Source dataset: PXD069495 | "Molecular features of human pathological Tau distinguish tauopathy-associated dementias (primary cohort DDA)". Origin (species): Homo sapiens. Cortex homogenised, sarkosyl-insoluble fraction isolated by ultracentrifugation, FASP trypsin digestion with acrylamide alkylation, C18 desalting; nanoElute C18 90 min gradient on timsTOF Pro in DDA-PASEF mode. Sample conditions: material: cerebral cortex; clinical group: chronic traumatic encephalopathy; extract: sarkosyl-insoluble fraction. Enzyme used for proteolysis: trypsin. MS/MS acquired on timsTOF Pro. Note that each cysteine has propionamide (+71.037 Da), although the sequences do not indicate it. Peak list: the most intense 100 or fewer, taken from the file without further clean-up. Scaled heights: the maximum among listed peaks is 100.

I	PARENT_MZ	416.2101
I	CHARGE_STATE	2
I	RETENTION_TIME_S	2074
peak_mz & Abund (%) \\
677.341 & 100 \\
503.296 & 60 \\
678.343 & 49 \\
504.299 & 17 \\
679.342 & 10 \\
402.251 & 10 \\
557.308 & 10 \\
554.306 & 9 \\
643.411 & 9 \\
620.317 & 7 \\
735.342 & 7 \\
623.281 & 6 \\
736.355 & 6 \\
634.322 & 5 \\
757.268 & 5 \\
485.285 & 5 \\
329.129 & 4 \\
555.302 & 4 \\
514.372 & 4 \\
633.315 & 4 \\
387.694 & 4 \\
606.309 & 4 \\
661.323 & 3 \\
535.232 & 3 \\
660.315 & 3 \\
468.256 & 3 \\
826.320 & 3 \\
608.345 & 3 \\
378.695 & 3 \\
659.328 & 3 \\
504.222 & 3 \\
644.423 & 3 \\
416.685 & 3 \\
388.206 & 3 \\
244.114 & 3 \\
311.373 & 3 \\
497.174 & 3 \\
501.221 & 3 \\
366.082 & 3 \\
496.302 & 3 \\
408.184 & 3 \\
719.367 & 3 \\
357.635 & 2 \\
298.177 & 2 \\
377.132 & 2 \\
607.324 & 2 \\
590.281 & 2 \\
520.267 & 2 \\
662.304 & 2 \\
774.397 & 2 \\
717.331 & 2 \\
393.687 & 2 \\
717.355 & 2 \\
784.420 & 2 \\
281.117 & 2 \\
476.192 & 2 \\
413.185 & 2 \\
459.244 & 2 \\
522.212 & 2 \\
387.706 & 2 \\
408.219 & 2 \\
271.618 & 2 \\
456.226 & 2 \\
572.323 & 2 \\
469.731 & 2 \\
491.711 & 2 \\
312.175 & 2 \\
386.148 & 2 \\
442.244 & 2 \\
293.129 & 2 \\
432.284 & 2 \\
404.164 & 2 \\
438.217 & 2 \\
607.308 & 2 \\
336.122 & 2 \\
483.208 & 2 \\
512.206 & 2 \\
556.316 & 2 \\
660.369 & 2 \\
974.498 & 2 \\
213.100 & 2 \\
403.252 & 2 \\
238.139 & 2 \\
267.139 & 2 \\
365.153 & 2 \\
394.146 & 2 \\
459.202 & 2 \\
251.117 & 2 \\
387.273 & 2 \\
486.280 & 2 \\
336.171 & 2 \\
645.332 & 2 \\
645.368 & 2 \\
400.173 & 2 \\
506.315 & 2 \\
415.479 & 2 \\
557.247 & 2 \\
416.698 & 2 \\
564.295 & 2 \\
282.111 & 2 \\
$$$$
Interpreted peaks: {"402.25": "y3+ +QVR", "503.30": "y4+ +T", "677.34": "y5+ +C", "774.40": "y6+ +P", "387.71": "y6++", "329.13": "b3+ +GPC", "485.29": "y4-H2O+", "659.33": "y5-H2O+", "660.32": "y5-NH3+", "378.70": "y6-H2O++", "386.15": "internal-CTQ-H2O", "404.16": "internal-CTQ", "403.25": "y3+ isotope", "504.30": "y4+ isotope", "678.34": "y5+ isotope", "679.34": "y5+ 2nd isotope"}
Top hit: GPCTQVR
Conf.: 0.95
PTMs: only the fixed ones | Precursor mass error: -1.5 ppm | Termini: one end was not made by the enzyme